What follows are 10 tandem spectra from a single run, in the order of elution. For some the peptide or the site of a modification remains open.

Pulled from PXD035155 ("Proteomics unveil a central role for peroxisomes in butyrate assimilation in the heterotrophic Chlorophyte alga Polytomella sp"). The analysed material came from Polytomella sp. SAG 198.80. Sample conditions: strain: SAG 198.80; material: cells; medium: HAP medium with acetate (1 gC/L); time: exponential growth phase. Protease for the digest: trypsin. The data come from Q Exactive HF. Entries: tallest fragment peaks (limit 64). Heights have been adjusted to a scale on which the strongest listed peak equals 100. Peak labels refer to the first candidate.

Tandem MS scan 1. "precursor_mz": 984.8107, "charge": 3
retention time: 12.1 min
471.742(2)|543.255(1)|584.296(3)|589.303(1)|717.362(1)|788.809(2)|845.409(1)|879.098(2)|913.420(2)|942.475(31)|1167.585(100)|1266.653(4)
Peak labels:
589.303  y5
717.362  y6 +Q
942.475  y8 +PQ
471.742  y8(2+)
1167.585  y10 +PQ
584.296  y10(2+)
1266.653  y11 +V
543.255  b5
Proposed peptides:
#1 NATQQTQNNNTNLNQVPQPQQTNAQR picked at isotope +2: 60%
#2 NATQQTQNNNTN(deam)LNQVPQPQQTNAQR picked at isotope +1: 5%
#3 NATQQTQNNN(deam)TNLNQVPQPQQTNAQR picked at isotope +1: 5%
#4 NATQQTQN(deam)NNTNLNQVPQPQQTNAQR picked at isotope +1: 5%

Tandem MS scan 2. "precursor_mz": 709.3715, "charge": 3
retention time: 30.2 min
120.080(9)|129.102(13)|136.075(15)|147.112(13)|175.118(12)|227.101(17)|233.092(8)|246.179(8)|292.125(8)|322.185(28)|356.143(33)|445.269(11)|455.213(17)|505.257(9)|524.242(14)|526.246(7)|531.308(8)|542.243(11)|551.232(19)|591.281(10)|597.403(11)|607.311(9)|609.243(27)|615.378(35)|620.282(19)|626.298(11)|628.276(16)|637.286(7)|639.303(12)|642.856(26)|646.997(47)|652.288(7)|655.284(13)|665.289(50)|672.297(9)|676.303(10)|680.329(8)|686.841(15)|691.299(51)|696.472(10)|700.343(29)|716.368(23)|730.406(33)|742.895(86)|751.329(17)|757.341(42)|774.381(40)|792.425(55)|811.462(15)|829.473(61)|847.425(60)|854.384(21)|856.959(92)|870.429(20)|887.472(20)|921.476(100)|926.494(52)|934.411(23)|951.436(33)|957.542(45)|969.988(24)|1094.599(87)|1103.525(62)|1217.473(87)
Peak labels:
147.112  y1 +K
246.179  y2 +V
445.269  y5 +GAA
615.378  y7 +GL
730.406  y8 +D
829.473  y9 +V
642.856  y13(2+)
742.895  y15(2+) +AE
856.959  y17(2+) +EV
921.476  y18(2+) +E
542.243  b5
129.102  y1-18
811.462  y9-18
356.143  internal PEE
455.213  internal PEEV
526.246  internal PEEVA
Proposed peptides:
#1 VSPEEVAEAQQKVDGLGAAVK picked at isotope +1: 99%
Intensity explained: 31%
Order not shown by the fragments: V1-P3, A7-E8, A9-K12, G15-L16, G17-A19

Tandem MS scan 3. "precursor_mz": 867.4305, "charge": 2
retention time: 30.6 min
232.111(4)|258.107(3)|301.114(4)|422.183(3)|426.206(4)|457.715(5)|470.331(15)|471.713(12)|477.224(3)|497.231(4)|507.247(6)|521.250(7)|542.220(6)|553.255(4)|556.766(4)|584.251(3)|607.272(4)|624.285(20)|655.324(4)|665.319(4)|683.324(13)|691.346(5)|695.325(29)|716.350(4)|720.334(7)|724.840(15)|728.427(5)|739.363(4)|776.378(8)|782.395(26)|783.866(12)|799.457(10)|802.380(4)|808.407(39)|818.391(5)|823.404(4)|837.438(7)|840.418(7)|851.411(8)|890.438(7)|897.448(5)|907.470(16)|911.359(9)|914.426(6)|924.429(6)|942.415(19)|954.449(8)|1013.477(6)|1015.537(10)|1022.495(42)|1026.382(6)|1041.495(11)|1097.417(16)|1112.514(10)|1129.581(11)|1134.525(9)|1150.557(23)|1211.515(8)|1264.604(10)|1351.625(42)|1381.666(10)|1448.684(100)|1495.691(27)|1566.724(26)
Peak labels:
477.224  y3 +QC(pam)R
624.285  y4 +F
695.325  y5 +A
808.407  y6 +L
907.470  y7 +V
1022.495  y8 +D
1150.557  y9 +Q
1264.604  y10 +N
1351.625  y11 +S
1448.684  y12 +P
724.840  y12(2+)
607.272  y4-17
890.438  y7-17
823.404  y14-17(2+)
Proposed peptides:
#1 ATLPSNQDVLAFQC(pam)R: 70%

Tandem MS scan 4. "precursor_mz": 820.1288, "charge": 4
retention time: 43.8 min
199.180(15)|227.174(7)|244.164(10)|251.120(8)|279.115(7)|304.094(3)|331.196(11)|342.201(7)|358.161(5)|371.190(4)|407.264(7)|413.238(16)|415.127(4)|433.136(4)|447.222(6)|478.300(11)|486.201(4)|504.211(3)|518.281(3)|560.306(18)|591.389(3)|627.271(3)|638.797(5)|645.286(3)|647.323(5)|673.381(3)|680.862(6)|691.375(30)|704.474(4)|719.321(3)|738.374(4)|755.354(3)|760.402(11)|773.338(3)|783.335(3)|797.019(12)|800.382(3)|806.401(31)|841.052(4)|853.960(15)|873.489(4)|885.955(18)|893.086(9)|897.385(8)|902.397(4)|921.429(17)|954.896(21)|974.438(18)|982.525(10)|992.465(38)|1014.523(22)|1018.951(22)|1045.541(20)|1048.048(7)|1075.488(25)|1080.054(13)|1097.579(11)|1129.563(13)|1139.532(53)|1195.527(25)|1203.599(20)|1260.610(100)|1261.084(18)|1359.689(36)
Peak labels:
244.164  y2 +PK
331.196  y3 +S
691.375  y7
806.401  y8 +N(deam)
921.429  y9 +D
992.465  y10 +A
1139.532  y11 +F
638.797  y12(2+) +H
783.335  y14(2+) +EC(cam)
897.385  y16(2+) +NN
954.896  y17(2+) +D
1075.488  y19(2+) +LK
227.174  b2 +IL
413.238  y4-17
560.306  y5-17
1195.527  y21-17(2+)
199.180  a2
304.094  internal DMG
358.161  internal LED
371.190  internal LQE
433.136  internal EDMG
Proposed peptides:
#1 ILEDMGVLQELKDNNEC(cam)HFADN(deam)GGFVSPK: 98%
Intensity explained: 41%
Order not shown by the fragments: E3-E10, L11-K12, E16-C17, G23-V26, P28-K29

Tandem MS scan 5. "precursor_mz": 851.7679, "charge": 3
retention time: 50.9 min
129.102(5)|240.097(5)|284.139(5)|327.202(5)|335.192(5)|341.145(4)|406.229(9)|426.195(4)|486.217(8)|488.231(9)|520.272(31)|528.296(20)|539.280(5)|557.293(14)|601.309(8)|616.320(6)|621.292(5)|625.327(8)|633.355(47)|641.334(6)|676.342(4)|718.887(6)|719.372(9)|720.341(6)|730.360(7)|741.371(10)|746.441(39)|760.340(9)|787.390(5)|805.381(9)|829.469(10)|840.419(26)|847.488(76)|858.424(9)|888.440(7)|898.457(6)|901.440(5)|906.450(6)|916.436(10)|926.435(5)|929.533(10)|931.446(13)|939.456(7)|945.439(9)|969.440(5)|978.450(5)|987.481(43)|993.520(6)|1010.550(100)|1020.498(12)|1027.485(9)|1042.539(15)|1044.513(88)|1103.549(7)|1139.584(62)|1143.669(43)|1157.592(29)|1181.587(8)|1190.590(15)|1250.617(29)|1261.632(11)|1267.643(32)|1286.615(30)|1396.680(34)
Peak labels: no assignments
Proposed peptides: no peptide assigned

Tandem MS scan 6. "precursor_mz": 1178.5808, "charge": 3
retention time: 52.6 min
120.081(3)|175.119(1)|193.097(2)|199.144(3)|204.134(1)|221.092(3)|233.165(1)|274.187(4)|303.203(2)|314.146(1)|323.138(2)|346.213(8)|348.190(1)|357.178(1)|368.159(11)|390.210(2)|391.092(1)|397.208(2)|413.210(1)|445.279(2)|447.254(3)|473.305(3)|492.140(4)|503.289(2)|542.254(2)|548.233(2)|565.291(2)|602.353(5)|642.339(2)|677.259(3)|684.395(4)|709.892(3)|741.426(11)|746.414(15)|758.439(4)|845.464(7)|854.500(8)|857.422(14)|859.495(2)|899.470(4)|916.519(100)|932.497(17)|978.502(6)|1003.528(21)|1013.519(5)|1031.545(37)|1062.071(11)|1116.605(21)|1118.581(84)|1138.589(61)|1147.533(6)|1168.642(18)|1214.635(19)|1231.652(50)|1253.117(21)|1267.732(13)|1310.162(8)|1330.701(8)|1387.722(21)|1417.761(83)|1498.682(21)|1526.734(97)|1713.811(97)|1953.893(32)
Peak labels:
175.119  y1 +R
390.210  y3 +SQ
503.289  y4 +L
602.353  y5 +V
746.414  y7 +GS
859.495  y8 +I
916.519  y9 +G
1031.545  y10 +N(deam)
1118.581  y11 +S
1231.652  y12 +L
1138.589  y23(2+)
1253.117  y25(2+) +ND
1526.734  y30(2+)
221.092  b2 +GY
368.159  b3 +F
1013.519  y10-18
1214.635  y12-17
193.097  a2
357.178  internal PSAT
120.081  imm(F)
Proposed peptides:
#1 GYFLGDDFINDSRPSATTTSGVLSN(deam)GIGSVLSQR picked at isotope +1: 90%
Intensity explained: 51%
Order not shown by the fragments: G1-Y2, G5-I9, N10-D11, S12-V22, G28-S29, S32-Q33

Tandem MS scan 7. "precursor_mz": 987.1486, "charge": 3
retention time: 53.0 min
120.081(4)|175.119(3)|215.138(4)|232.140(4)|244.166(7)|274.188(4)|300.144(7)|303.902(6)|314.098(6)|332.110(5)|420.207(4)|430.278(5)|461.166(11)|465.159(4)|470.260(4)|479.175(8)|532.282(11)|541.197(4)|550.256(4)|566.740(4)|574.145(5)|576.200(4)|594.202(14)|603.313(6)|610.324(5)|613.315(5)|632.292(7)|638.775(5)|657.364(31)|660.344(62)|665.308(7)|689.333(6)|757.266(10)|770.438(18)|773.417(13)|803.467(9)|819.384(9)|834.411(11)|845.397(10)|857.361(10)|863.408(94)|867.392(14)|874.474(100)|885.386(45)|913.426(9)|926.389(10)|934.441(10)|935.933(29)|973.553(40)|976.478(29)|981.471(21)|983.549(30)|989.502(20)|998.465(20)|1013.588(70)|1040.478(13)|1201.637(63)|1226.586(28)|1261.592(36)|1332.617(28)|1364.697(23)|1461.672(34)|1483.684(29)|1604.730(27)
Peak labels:
420.207  y4
665.308  y7 +ASS
863.408  y9 +PT
976.478  y10 +I
857.361  b7
1604.730  b14
867.392  b15(2+) +E
935.933  b16(2+) +H
845.397  y9-18
1261.592  b23-18(2+)
215.138  a2
981.471  precursor-17(3+)
Proposed peptides:
#1 ELSETC(cam)HSILALLDEHLIPTASSGESK with a sodium ion in place of a proton (+21.982 Da); the site is not settled: 40%

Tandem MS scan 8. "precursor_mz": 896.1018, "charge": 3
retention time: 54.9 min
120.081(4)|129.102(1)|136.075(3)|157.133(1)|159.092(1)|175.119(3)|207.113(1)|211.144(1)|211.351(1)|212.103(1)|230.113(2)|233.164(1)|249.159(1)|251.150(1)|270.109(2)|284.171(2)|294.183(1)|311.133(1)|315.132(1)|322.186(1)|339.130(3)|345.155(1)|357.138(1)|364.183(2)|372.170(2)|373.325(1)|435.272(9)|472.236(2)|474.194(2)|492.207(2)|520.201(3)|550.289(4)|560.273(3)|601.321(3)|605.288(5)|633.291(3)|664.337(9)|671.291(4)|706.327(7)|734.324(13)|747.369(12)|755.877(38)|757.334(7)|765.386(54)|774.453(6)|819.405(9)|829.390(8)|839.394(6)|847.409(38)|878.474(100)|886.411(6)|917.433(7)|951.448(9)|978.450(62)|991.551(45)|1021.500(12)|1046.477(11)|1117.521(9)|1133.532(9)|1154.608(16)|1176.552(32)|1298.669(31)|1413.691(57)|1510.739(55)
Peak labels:
175.119  y1 +R
322.186  y2 +F
435.272  y3 +I
550.289  y4 +D
664.337  y5 +N
765.386  y6 +T
878.474  y7 +I
991.551  y8 +I
1154.608  y9 +Y
1298.669  y11 +GS
1413.691  y12 +N(deam)
1510.739  y13 +P
755.877  y13(2+)
734.324  b6
847.409  b7 +L
978.450  b8 +M
1176.552  b10 +PT
747.369  y6-18
345.155  b3-18
829.390  b7-18
1117.521  b20-18(2+)
207.113  a2
706.327  a6
251.150  internal HL
270.109  internal PN(deam)G
357.138  internal PN(deam)GS
364.183  internal SYI
520.201  internal PN(deam)GSY
120.081  imm(F)
136.075  imm(Y)
Proposed peptides:
#1 FSQSFHLMPTPN(deam)GSYIITNDIFR: 90%
Intensity explained: 83%
Order not shown by the fragments: F1-H6, P9-T10, G13-S14

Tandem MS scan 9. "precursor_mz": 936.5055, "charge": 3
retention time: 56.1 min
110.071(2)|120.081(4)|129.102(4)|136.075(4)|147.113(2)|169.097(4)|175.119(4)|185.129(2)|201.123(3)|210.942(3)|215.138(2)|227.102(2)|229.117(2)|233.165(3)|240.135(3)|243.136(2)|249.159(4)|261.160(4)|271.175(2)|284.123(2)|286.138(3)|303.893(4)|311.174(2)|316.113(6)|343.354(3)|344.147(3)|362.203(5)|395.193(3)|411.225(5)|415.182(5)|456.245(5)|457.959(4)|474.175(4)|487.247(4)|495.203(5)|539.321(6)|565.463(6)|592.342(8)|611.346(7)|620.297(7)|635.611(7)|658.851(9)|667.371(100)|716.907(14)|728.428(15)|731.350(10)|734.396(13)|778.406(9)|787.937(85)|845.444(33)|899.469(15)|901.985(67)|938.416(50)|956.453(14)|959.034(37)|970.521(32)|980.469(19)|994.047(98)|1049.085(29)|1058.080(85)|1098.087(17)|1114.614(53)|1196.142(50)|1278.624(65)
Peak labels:
175.119  y1 +R
667.371  y12(2+)
716.907  y13(2+) +V
787.937  y15(2+) +AA
845.444  y16(2+) +D
901.985  y17(2+) +L
994.047  y19(2+) +AL
1058.080  y20(2+) +Q
1114.614  y21(2+) +L
1196.142  y22(2+) +Y
316.113  b3 +ADE
415.182  b4 +V
658.851  y12-17(2+)
1049.085  y20-18(2+)
169.097  internal AP
185.129  internal AL
201.123  internal EV-28
229.117  internal EV
136.075  imm(Y)
Proposed peptides:
#1 ADEVYLQALLDAAVPPQAPLREQAAR picked at isotope +2: 90%
Intensity explained: 60%
Order not shown by the fragments: A1-E3, A8-L9, P15-A25

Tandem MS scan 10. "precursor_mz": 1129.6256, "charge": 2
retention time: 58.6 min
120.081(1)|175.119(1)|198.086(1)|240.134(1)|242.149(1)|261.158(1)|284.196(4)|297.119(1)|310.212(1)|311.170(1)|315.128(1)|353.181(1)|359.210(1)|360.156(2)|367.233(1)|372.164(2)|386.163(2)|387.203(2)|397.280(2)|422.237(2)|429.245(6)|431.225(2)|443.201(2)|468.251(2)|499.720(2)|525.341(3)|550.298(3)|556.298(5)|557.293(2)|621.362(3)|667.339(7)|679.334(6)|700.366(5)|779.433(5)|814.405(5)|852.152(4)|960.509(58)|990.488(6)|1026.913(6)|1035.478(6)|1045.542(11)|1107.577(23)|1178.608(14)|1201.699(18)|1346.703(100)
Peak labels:
422.237  y3 +QFK
550.298  y4 +Q
679.334  y5 +E
960.509  y8 +PAI
1107.577  y9 +F
1178.608  y10 +A
1346.703  y12 +PA
284.196  b3 +LGL
397.280  b4 +L
525.341  b5 +Q
779.433  b9-18
240.134  internal PAA
242.149  internal LQ
386.163  internal EQQ
387.203  internal PAAF
429.245  internal FPAI
667.339  internal PAIEQQ
120.081  imm(F)
Proposed peptides:
#1 LGLLQAGGSLPAAFPAIEQQFK picked at isotope +2: 90%
Intensity explained: 72%
Order not shown by the fragments: L1-L3, A6-L10, P11-A12, P15-I17, Q20-K22